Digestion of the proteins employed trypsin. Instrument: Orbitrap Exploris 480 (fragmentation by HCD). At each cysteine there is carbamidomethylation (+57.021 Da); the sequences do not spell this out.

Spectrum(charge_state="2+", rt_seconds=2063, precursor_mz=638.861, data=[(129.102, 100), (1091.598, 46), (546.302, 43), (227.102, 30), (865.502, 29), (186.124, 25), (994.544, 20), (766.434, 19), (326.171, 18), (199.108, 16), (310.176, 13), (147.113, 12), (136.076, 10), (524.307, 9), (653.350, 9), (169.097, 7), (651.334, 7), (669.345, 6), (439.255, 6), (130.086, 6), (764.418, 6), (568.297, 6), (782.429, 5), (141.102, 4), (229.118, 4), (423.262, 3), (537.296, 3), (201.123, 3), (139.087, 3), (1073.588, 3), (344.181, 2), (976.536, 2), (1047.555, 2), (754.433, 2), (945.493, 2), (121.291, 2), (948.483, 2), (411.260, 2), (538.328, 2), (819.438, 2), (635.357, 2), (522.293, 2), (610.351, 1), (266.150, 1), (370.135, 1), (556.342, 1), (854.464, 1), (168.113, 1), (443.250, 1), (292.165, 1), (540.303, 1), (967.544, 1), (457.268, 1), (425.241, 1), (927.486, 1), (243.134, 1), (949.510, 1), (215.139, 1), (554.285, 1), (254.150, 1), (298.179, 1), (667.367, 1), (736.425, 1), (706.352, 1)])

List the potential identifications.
{"GKPEVLETLYK": "99%"}

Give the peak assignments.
{"129.10": "y1-H2O+", "130.09": "y1-NH3+", "136.08": "imm. Y", "147.11": "y1+", "168.11": "b2-H2O+", "169.10": "b2-NH3+", "186.12": "b2+", "199.11": "int. PE-CO", "201.12": "int. EV-CO", "215.14": "int. TL", "227.10": "int. PE", "229.12": "int. EV", "243.13": "int. LE", "266.15": "b3-NH3+", "292.17": "y2-H2O+", "310.18": "y2+", "326.17": "int. PEV", "344.18": "int. LET", "423.26": "y3+", "439.26": "int. PEVL", "443.25": "int. VLET", "457.27": "int. LETL", "524.31": "y4+", "537.30": "y9-H2O++", "546.30": "y9++", "568.30": "int. PEVLE", "610.35": "y10++", "653.35": "y5+", "669.35": "int. PEVLET", "766.43": "y6+", "854.46": "b8+", "865.50": "y7+", "967.54": "b9+", "976.54": "y8-H2O+", "994.54": "y8+", "1073.59": "y9-H2O+", "1091.60": "y9+"}

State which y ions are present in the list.
y1, y2, y3, y4, y5, y6, y7, y8, y9 and y10.

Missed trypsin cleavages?
Missed cleavages: none.

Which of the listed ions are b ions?
b2, b8 and b9.

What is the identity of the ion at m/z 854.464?
Peak at m/z 854.464, assigned b8+: the first 8 residues (GKPEVLET), charge 1+.